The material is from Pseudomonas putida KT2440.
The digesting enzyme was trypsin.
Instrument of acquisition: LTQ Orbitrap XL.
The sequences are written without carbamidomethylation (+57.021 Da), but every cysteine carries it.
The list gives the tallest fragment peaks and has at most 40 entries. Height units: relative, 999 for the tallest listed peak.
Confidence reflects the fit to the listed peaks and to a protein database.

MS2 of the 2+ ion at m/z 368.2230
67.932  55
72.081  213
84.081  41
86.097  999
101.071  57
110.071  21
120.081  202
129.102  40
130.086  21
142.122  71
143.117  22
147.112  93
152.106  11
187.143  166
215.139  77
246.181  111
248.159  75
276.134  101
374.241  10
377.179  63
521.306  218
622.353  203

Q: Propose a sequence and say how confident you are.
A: TLFGAVK
ID confidence: high

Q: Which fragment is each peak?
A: imm. V at 72.081, imm. K-NH3 at 84.081, imm. L/I at 86.097, imm. F at 120.081, y(1)-H2O+ at 129.102, y(1)-NH3+ at 130.086, y(1)+ at 147.112, a(2)+ at 187.143, b(2)+ at 215.139, y(2)+ at 246.181, int FGA at 276.134, y(4)+ at 374.241, y(5)+ at 521.306